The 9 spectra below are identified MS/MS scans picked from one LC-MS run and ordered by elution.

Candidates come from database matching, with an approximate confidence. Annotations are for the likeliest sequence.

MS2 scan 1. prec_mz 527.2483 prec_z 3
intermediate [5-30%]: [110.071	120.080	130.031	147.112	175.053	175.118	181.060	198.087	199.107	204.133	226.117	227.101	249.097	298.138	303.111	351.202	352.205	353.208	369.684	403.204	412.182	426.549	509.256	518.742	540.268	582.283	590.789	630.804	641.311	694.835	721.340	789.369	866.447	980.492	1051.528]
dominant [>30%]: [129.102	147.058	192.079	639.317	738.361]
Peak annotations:
175.12,y1+ +R
403.20,y3+ +NN
540.27,y4+ +H
641.31,y5+ +T
738.36,y6+ +P
369.68,y6++
866.45,y7+ +K
980.49,y8+ +N
1051.53,y9+ +A
590.79,y10++ +E
639.32,y11++ +P
426.55,y11+++
303.11,b2+ +C[+71.0371]Q
721.34,y6-NH3+
582.28,y10-NH3++
630.80,y11-NH3++
694.84,y12-NH3++
147.06,a1+
199.11,internal PT
226.12,internal QP
227.10,internal PE
298.14,internal PEA
412.18,internal PEAN
110.07,H immonium
Potential peptides:
1. C[+71.0371]QPEANKPTHNNR | 90%
Precursor neutral mass: 1578.723 Da

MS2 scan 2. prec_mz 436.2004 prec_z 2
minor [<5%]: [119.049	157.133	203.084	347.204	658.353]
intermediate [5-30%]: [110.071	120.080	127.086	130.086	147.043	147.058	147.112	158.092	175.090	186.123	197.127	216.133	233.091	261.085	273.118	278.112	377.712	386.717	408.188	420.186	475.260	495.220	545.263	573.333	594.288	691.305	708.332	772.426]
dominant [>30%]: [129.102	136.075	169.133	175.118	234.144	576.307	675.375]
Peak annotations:
147.11,y1+ +K
234.14,y2+ +S
408.19,y3+ +C[+71.0371]
495.22,y4+ +S
594.29,y5+ +V
708.33,y6+ +N
278.11,b2+ +YN
129.10,y1-H2O+
130.09,y1-NH3+
216.13,y2-H2O+
691.31,y6-NH3+
261.09,b2-NH3+
136.08,Y immonium
Potential peptides:
1. YNVSC[+71.0371]SK | 90%
Precursor neutral mass: 870.386 Da

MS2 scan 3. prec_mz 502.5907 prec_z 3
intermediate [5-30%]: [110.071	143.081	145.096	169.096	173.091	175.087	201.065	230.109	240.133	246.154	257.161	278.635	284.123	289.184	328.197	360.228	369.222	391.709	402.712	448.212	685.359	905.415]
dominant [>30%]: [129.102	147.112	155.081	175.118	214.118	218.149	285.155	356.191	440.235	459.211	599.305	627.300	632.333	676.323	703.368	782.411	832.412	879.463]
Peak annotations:
175.12,y1+ +R
369.22,y3+ +PP
685.36,y6+ +TSQ
782.41,y7+ +P
391.71,y7++
879.46,y8+ +P
440.24,y8++
459.21,b3+ +C[+71.0371]RQ
230.11,b3++
278.64,b4++ +P
627.30,b5+ +A
599.31,a5+
Potential peptides:
1. C[+71.0371]RQPAPPTSQPPR | 90%
Precursor neutral mass: 1504.750 Da

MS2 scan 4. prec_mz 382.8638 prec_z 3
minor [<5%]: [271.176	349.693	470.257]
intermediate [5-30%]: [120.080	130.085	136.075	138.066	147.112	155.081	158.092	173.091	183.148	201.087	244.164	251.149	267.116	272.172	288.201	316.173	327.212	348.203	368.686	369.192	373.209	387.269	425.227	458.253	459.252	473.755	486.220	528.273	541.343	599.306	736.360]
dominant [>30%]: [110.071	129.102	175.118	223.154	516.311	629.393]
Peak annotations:
175.12,y1+ +R
486.22,y3+ +C[+71.0371]H
599.31,y4+ +L
736.36,y5+ +H
368.69,y5++
425.23,y6++ +L
473.76,y7++ +P
316.17,y7+++
201.09,b2+ +AE
158.09,y1-NH3+
173.09,a2+
223.15,internal LH-CO
251.15,internal LH
348.20,internal PLH
110.07,H immonium
Potential peptides:
1. AEPLHLC[+71.0371]HR | 90%
Precursor neutral mass: 1145.570 Da

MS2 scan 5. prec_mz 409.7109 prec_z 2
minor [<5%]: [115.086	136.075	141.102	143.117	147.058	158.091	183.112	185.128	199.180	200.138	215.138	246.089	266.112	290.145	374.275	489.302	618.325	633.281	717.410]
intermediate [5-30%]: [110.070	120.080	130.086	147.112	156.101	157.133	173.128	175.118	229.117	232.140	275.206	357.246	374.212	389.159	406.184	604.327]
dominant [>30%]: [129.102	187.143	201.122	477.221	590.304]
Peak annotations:
175.12,y1+ +R
232.14,y2+ +G
406.18,y3+ +C[+71.0371]
477.22,y4+ +A
590.30,y5+ +L
229.12,b2+ +DI
158.09,y1-NH3+
389.16,y3-NH3+
201.12,a2+
157.13,internal LA-CO
185.13,internal LA
246.09,internal AC[+71.0371]
Potential peptides:
1. DILAC[+71.0371]GR | 90%
Precursor neutral mass: 817.407 Da

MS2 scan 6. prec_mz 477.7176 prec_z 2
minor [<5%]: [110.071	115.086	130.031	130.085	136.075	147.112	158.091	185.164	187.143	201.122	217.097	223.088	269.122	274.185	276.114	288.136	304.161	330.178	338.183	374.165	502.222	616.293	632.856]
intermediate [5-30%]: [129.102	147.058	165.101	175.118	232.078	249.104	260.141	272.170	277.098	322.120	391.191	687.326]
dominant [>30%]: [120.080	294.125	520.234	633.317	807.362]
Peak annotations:
175.12,y1+ +R
304.16,y2+ +E
391.19,y3+ +S
520.23,y4+ +E
633.32,y5+ +L
807.36,y6+ +C[+71.0371]
322.12,b2+ +FC[+71.0371]
158.09,y1-NH3+
374.17,y3-NH3+
502.22,y4-H2O+
616.29,y5-NH3+
294.13,a2+
260.14,internal C[+71.0371]L-CO
288.14,internal C[+71.0371]L
120.08,F immonium
Potential peptides:
1. FC[+71.0371]LESER | 90%
Precursor neutral mass: 953.421 Da

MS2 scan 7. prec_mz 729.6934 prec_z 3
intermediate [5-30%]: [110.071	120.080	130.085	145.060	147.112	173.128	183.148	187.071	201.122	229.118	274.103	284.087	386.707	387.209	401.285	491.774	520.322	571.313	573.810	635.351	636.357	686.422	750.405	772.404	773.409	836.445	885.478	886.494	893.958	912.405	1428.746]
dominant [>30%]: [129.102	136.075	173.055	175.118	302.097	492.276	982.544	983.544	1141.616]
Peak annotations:
147.11,y1+ +K
1141.62,y9+
571.31,y9++
750.41,y13++
836.45,y15++ +AT
893.96,y16++ +D
173.06,b2+ +DG
302.10,b3+ +E
129.10,y1-H2O+
130.09,y1-NH3+
284.09,b3-H2O+
145.06,a2+
274.10,a3+
Potential peptides:
1. DGEVDATASSIPELERQIEK | 90%
PTMs: none; Error: -5.4 ppm; Precursor neutral mass: 2186.058 Da; Order not shown by the fragments: D1-G2, A6-T7, A8-I11, P12-E19

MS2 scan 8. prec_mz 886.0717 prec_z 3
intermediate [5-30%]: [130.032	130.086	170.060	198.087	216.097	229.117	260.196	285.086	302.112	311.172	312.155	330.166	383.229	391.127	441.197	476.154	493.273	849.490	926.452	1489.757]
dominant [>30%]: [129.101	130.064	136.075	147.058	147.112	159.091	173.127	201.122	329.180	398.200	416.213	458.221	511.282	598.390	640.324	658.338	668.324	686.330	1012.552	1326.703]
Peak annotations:
147.11,y1+ +K
260.20,y2+ +I
598.39,y5+ +PQL
849.49,y7+ +NH
1012.55,y8+ +Y
1326.70,y11+ +SNL
926.45,y15++
302.11,b2+ +WD
476.15,b3+ +C[+71.0371]
129.10,y1-H2O+
130.09,y1-NH3+
312.16,internal ESI-H2O
330.17,internal ESI
391.13,internal C[+71.0371]ES
136.08,Y immonium
159.09,W immonium
Potential peptides:
1. WDC[+71.0371]ESIC[+71.0371]STYSNLYNHPQLIK | 90%
Precursor neutral mass: 2655.193 Da

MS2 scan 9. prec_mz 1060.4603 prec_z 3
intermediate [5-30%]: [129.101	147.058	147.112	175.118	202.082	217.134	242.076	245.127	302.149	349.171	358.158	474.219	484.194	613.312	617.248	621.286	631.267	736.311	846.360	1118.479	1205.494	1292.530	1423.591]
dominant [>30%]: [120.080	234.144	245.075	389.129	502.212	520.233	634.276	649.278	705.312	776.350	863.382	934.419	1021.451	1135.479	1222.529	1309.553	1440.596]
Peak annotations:
147.11,y1+ +K
234.14,y2+ +S
349.17,y3+ +D
520.23,y5+ +GN
634.28,y6+ +N
705.31,y7+ +A
776.35,y8+ +A
863.38,y9+ +S
934.42,y10+ +A
1021.45,y11+ +S
1222.53,y13+ +SN
1309.55,y14+ +S
1440.60,y15+ +M
389.13,b4+
502.21,b5+ +L
649.28,b6+ +F
736.31,b7+ +S
129.10,y1-H2O+
617.25,y6-NH3+
846.36,y9-NH3+
1205.49,y13-NH3+
1292.53,y14-NH3+
242.08,b3-H2O+
631.27,b6-H2O+
474.22,a5+
621.29,a6+
202.08,internal SN
217.13,internal PF-CO
245.08,internal DE
245.13,internal PF
302.15,internal GPF
358.16,internal DEL
120.08,F immonium
Potential peptides:
1. GSDELFSTC[+71.0371]VTNGPFIMSSNSASAANGNDSK | 90%
Precursor neutral mass: 3178.359 Da

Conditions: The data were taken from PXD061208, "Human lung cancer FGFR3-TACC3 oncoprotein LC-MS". In terms of species, the sample is from Homo sapiens. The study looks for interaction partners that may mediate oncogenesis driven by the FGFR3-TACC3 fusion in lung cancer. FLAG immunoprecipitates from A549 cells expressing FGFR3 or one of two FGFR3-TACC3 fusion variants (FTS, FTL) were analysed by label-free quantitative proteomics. Sample details: strain: A549; material: cell lysate immunoprecipitate; extract: anti-FLAG immunoprecipitation. The proteins underwent trypsin digestion. Spectra were recorded on Orbitrap Exploris 480 using HCD fragmentation.